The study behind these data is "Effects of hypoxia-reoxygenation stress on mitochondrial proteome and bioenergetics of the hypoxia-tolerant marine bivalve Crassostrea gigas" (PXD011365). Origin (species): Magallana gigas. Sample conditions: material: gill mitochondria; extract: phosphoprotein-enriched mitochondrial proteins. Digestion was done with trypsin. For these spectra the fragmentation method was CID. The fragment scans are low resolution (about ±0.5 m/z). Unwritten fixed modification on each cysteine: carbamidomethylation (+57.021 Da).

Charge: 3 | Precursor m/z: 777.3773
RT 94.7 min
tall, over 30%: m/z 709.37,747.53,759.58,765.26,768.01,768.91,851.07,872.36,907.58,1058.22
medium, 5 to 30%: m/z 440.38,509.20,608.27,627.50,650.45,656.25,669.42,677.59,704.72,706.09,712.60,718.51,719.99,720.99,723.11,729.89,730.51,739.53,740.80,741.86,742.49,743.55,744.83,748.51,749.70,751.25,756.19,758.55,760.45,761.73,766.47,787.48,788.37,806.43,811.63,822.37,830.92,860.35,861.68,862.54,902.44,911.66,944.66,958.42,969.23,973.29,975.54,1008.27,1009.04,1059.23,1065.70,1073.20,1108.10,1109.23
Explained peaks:
509.20 y4
608.27 y5
709.37 y6
872.36 y7
1058.22 y9
723.11 y13^2+
822.37 y15^2+
851.07 y16^2+
907.58 y17^2+
973.29 y18^2+
1065.70 y20^2+
729.89 b15^2+
811.63 b16^2+
911.66 b18^2+
969.23 b19^2+
1059.23 y9 isotope
Interpretation: SLNAMIGAKPFAAGEYTVDCSK
Assignment confidence: confident
Alternative assignments: none found
Calculated monoisotopic mass: 2329.1083 Da
Cleavages seen: 12 of 21
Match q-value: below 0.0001
Precursor neutral mass: 2329.110 Da
Residues whose order the peaks leave open: S1-L2, N3-A4, A8-K9, P10-A13, G14-E15, C20-K22